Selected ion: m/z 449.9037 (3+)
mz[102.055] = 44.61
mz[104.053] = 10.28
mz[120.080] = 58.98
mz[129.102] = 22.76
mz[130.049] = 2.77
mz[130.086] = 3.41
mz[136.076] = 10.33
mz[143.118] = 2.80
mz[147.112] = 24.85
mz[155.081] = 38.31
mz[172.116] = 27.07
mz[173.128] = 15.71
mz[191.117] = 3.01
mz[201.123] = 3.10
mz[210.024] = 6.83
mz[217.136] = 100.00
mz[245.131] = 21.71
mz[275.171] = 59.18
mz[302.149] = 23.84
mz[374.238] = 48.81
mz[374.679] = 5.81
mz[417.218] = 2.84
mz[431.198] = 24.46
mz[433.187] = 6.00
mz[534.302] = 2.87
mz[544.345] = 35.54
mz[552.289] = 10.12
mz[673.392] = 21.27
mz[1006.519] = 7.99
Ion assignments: 147.112 y1; 275.171 y3; 374.238 y4; 544.345 y6; 673.392 y7; 1006.519 y10; 552.289 y11++; 245.131 b2; 129.102 y1-H2O; 130.086 y1-NH3; 201.123 y2-NH3; 217.136 a2; 155.081 int PG; 302.149 int PGF; 102.055 imm E; 104.053 imm M; 120.080 imm F
Call: MIPGFEEGLVGAK
Confidence: 99%
Elemental formula: C61H98N14O18S | Intensity explained: 83% | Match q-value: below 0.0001 | Protein's organism: Pseudomonas putida | Observed mass: 1346.689 Da

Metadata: The specimen is from Pseudomonas putida KT2440. Sample conditions: strain: PaW85 (KT2440 isogenic); material: whole cells; genotype: truA deletion; medium: M9 glucose + casamino acids; time: mid-log phase. Protein cleavage by trypsin. Tandem mass spectra were obtained on LTQ Orbitrap XL.